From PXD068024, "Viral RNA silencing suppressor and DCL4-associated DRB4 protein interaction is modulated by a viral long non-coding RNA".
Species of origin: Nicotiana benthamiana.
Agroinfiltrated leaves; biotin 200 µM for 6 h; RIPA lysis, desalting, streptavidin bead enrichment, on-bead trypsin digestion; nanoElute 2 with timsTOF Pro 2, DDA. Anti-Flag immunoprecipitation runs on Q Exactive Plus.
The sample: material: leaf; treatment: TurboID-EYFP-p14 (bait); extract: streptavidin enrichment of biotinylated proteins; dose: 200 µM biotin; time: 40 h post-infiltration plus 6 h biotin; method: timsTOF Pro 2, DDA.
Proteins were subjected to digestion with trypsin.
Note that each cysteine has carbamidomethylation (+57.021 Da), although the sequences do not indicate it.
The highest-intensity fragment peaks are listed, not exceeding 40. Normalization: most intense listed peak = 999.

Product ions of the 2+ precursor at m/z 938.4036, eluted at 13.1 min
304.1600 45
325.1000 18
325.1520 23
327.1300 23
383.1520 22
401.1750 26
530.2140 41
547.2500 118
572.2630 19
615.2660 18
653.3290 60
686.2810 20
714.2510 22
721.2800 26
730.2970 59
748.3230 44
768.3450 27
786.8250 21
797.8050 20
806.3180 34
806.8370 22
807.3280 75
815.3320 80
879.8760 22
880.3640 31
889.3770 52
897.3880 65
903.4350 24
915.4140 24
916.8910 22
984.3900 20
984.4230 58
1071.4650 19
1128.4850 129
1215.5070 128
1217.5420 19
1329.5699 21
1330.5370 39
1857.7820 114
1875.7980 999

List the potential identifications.
VFGNENSGSSEDSYVER
Confidence: very high, 99%
Alternatives: none

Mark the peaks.
parent: 1875.80
y10: 1128.49
y11: 1215.51
b5: 547.25
y15(2+): 815.33
y7: 897.39
y5: 653.33
y8: 984.42
b3: 304.16
b7: 748.32
b5-17: 530.21
y15-18(2+): 806.32
y7-17: 880.36
y6: 768.35
y13-17(2+): 721.28
b4-17: 401.18
y16-18(2+): 879.88
y15-17(2+): 806.84
y14(2+): 786.83
y12: 1329.57
y9: 1071.47

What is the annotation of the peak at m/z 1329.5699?
For m/z 1329.5699, the assignment is y12: the last 12 residues (NSGSSEDSYVER), charge 1+.

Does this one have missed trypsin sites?
Zero.

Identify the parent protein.
Golgin candidate 6 (LOC104215205, A0A1U7V4Z0, Nicotiana sylvestris), residues 14 to 30; number of other genes with the same peptide: 1.